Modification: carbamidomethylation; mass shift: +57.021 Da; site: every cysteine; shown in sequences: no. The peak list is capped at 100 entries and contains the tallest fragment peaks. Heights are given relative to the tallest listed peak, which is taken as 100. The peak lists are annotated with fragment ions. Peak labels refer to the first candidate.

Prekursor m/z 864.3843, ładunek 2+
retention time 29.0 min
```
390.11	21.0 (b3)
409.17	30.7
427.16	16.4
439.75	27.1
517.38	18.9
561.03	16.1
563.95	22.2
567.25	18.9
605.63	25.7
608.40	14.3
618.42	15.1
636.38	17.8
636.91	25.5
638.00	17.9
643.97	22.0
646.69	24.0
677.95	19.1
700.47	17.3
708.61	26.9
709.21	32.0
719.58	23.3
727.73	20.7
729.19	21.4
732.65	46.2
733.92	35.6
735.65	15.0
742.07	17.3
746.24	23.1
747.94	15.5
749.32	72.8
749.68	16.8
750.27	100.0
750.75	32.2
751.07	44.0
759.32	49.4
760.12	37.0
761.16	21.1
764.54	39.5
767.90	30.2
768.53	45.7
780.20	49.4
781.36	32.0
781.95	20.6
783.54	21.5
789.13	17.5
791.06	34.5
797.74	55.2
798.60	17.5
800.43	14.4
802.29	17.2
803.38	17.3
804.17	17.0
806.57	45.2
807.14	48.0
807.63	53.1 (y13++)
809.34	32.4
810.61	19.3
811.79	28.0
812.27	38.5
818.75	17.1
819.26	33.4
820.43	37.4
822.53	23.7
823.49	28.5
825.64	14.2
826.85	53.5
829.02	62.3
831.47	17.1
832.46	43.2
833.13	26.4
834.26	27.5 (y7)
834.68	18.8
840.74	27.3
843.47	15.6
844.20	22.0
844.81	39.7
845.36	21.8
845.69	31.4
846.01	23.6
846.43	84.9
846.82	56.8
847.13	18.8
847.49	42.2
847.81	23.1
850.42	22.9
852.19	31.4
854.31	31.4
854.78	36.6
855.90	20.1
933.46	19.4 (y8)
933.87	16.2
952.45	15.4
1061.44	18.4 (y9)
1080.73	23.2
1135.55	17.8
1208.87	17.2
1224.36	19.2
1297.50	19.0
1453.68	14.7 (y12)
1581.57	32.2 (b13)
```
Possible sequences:
  NCDNYQVTKDDVEK: fairly confident
PTMs: only the fixed ones
Elemental formula: C70H110N20O29S
Calculated monoisotopic mass: 1726.7468 Da
Mass error: +4.2 ppm
Intensity explained: 6%
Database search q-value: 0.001
Order taken from the database: N4-Y5, T8-E13

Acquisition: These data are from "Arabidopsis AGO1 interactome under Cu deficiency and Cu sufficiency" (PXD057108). Organism(s): Arabidopsis thaliana. Sample details: strain: Col-0; material: seedlings; time: 12 days growth; extract: Strep-Tactin affinity purification of TST-AGO1 complexes. Digestion enzyme: trypsin. The measurements used Orbitrap Fusion as the mass spectrometer and CID for fragmentation. Low-resolution MS/MS; allow 0.5 m/z on fragment masses.